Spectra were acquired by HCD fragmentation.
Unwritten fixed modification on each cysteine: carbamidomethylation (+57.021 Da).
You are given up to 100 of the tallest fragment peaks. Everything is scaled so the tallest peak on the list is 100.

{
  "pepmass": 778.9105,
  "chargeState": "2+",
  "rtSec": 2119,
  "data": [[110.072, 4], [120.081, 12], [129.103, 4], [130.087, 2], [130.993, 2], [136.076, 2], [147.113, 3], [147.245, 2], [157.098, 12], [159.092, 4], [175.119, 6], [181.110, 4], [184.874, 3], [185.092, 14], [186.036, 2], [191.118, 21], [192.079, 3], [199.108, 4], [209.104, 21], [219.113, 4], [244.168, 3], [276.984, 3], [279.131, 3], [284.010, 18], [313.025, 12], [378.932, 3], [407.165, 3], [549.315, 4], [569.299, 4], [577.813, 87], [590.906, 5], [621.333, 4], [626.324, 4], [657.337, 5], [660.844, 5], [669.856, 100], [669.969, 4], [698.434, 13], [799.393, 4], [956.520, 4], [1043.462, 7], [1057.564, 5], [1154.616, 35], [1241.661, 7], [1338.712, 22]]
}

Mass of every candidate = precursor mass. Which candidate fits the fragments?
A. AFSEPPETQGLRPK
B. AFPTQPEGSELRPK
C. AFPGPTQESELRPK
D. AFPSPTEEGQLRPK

D
b and y ions matched in the spectrum: 7 for A, 8 for B, 8 for C and 13 for D.

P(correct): 0.99
What each peak is:
* 669.856 = y12^2
* 577.813 = y10^2
* 1154.616 = y10
* 1338.712 = y12
* 191.118 = a2
* 185.092 = internal PS
* 698.434 = y6
* 120.081 = imm. F
* 157.098 = internal PS-CO
* 1241.661 = y11
* 657.337 = b12^2
* 1057.564 = y9
* 660.844 = y12-H2O^2
* 956.520 = y8
* 219.113 = b2
* 199.108 = internal PT
* 621.333 = y11^2
* 129.103 = y1-H2O
* 569.299 = y10-NH3^2
* 147.113 = y1
* 244.168 = y2
* 130.087 = y1-NH3